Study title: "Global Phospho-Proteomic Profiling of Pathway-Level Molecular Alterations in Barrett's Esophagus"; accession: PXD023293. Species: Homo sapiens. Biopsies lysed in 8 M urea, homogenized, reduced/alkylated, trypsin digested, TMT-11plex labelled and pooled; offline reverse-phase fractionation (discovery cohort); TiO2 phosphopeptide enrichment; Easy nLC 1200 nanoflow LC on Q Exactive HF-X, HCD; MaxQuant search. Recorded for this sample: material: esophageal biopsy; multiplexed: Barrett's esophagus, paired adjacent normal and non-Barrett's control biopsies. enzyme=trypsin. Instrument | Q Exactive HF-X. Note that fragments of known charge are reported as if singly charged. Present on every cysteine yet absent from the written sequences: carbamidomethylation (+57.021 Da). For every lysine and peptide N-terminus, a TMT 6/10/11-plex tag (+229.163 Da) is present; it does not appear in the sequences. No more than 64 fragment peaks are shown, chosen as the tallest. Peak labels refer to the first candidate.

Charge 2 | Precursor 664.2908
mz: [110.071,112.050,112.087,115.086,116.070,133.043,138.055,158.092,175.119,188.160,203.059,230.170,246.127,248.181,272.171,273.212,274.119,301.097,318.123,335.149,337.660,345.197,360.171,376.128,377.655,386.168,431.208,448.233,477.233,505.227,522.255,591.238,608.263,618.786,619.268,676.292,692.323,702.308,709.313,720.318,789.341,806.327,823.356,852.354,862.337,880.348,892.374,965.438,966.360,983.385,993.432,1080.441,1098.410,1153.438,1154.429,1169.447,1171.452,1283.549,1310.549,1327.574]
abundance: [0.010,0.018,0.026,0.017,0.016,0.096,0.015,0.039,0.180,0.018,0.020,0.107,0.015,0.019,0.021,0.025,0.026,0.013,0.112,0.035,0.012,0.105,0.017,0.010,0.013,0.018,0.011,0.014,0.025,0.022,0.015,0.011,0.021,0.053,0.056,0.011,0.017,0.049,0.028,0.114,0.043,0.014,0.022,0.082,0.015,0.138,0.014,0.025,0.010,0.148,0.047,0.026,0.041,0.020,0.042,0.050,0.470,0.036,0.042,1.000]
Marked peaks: 175.119 [y1] | 335.149 [y2] | 448.233 [y3] | 608.263 [y4] | 709.313 [y5] | 823.356 [y6] | 983.385 [y7] | 345.197 [b1] | 505.227 [b2] | 619.268 [b3] | 720.318 [b4] | 880.348 [b5] | 993.432 [b6] | 158.092 [y1-NH3] | 318.123 [y2-NH3] | 431.208 [y3-NH3] | 591.238 [y4-NH3] | 806.327 [y6-NH3] | 966.360 [y7-NH3] | 702.308 [b4-H2O] | 862.337 [b5-H2O] | 477.233 [a2] | 692.323 [a4] | 852.354 [a5] | 965.438 [a6] | 1327.574 [precursor] | 376.128 [internal CNT] | 112.087 [Imm-R-NH3] | 133.043 [Imm-C(cam)] | 230.170 [tag ion]
Shortlist:
- DCNTCICR | 99%
PTMs: only the fixed ones | Formula: C47[13C]4H87N16[15N]O18S3 | Mass error: -0.8 ppm | Intensity explained: 69% | Backbone bonds with an ion: 7 of 7 | From protein: von Willebrand factor (VWF, P04275) | Position in protein: 366-373 | Neutral mass: 1326.567 Da